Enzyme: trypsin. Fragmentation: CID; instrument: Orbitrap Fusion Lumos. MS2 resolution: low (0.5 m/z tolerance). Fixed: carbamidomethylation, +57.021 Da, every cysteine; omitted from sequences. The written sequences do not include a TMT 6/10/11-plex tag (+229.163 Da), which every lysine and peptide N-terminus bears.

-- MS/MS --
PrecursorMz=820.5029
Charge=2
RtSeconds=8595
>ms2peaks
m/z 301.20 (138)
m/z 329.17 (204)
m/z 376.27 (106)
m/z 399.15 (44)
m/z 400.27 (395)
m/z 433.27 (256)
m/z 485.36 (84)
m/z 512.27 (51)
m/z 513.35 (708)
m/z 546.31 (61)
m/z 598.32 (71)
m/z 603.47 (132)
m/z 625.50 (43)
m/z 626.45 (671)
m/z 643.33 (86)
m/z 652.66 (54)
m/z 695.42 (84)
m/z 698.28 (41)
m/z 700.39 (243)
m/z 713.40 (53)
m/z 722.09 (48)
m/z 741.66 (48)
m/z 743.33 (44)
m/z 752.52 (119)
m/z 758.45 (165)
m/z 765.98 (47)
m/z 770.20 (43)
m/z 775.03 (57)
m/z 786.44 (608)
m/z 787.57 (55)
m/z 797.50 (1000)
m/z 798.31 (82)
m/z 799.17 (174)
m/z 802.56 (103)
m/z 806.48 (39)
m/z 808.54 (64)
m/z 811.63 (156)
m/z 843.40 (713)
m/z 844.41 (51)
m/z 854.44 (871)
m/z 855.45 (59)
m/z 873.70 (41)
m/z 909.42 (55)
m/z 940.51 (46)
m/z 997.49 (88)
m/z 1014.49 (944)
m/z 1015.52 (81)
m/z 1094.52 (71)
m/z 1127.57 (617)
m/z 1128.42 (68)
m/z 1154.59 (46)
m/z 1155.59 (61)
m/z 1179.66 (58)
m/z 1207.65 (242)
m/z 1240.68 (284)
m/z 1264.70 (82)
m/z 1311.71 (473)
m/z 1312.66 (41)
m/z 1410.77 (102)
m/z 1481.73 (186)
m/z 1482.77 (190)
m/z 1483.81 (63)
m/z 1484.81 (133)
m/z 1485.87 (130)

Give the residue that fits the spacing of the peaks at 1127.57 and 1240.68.
The observed gap, 113.11, agrees with the residue mass of leucine or isoleucine (L/I), 113.08.

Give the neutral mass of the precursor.
The m/z less the proton mass (1.00728), all multiplied by 2, is 1638.991 Da.

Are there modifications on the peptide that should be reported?
Negative.

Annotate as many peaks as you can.
376.27 = y1+ | 433.27 = y2+ | 546.31 = y3+ | 603.47 = y4+ | 700.39 = y5+ | 797.50 = y6+ | 399.15 = y6++ | 854.44 = y7+ | 1014.49 = y8+ | 1127.57 = y9+ | 1240.68 = y10+ | 1311.71 = y11+ | 329.17 = b1+ | 400.27 = b2+ | 513.35 = b3+ | 626.45 = b4+ | 786.44 = b5+ | 843.40 = b6+ | 940.51 = b7+ | 1094.52 = b9+ | 1207.65 = b10+ | 1264.70 = b11+ | 997.49 = y8-NH3+ | 301.20 = a1+ | 485.36 = a3+ | 598.32 = a4+ | 758.45 = a5+ | 1179.66 = a10+ | 811.63 = parent-H2O++ | 787.57 = b5+ M+1 | 798.31 = y6+ M+1 | 844.41 = b6+ M+1 | 855.45 = y7+ M+1 | 1015.52 = y8+ M+1 | 1128.42 = y9+ M+1 | 1312.66 = y11+ M+1

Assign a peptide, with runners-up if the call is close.
#1 VALLCGPPGLGK (99%)

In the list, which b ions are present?
b1, b2, b3, b4, b5, b6, b7, b9, b10 and b11.

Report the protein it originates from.
Chromosome transmission fidelity protein 18 homolog (CHTF18, Q8WVB6), residues 369 to 380.

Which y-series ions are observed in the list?
y1, y2, y3, y4, y5, y6, y7, y8, y9, y10 and y11.

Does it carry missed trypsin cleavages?
Count: 0.